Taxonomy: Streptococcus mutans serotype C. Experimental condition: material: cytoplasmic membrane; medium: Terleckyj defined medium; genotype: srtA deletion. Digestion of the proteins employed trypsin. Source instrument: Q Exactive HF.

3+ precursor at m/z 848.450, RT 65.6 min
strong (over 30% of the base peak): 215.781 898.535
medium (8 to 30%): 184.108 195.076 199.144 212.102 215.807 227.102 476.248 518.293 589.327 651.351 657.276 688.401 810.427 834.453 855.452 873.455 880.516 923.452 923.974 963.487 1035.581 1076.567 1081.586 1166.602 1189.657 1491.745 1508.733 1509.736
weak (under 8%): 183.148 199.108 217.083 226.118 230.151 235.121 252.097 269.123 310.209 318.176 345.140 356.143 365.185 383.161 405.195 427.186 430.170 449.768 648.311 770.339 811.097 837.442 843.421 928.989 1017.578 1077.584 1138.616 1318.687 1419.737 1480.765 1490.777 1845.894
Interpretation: NPGNTADDLRQNLVHPIVLGTGNK
Est. probability: 90%
Mods: none | Molecular formula: C108H179N35O36 | Calculated monoisotopic mass: 2542.3252 Da | Cleavages seen: 10 of 23 | Taxon: Streptococcus mutans | Residues the ladder does not order: T5-V14, P16-I17, G20-T21, G22-K24
Assignments:
mz,ion
898.535,y9+
1035.581,y10+
518.293,y10++
195.076,b2-NH3+
212.102,b2+
476.248,y5+
688.401,y7+
1509.736,b14+ isotope
1508.733,b14+
880.516,y9-H2O+
184.108,a2+
810.427,y23+++
589.327,y6+
1166.602,y22++
1491.745,b14-NH3+
449.768,y9++
310.209,internal-PIV
269.123,b3+
1017.578,y10-H2O+
383.161,b4+
318.176,y3+
252.097,b3-NH3+
Further peaks fit a co-eluting peptide: VVTKESQTVETDQTPEEATEIIETSKIEEK (4+), giving b2+ 199.144, y3+ 405.195, y7+ 834.453, y8+ 963.487, y10+ 1189.657, y13+ 1490.777